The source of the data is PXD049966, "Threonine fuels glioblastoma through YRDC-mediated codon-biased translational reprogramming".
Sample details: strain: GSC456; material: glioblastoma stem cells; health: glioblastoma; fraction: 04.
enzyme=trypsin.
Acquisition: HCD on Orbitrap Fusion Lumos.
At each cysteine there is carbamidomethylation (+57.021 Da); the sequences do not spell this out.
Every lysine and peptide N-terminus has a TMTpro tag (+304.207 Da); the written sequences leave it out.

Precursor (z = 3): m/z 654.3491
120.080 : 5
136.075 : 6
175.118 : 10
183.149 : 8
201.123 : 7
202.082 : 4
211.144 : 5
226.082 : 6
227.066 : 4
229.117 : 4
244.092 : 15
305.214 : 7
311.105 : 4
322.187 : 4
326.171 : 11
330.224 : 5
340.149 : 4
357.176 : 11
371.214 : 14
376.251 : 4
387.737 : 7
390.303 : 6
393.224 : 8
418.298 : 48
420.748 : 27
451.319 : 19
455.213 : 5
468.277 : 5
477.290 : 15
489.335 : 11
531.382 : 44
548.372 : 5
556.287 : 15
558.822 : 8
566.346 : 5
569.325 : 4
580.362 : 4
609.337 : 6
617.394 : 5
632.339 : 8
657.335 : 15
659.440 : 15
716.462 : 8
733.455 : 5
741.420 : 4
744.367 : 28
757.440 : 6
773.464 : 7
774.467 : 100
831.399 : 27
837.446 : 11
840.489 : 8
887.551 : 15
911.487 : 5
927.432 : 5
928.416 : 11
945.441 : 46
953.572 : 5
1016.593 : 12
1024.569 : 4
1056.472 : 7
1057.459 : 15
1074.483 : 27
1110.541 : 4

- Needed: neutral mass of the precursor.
  M = (m/z − 1.00728) × 3 = 1960.025 Da.

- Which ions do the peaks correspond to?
  y1 +R 175.118
y2 +F 322.187
y3 +A 393.224
y4 +Y 556.287
y5 +T 657.335
y6 +S 744.367
y7 +S 831.399
y8 +N 945.441
y9 +E 1074.483
b1 +I 418.298
b2 +I 531.382
b3 +Q 659.440
b4 +D 774.467
b5 +L 887.551
b6 +E 1016.593
y8-H2O 927.432
y8-NH3 928.416
y9-H2O 1056.472
y9-NH3 1057.459
b4-NH3 757.440
a1 390.303
DL-CO internal 201.123
NS internal 202.082
DL internal 229.117
QD internal 244.092
IQD internal 357.176
F immonium 120.080
Y immonium 136.075
intact tag 305.214

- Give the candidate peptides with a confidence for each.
  IIQDLENSSTYAFR (prob. 0.99)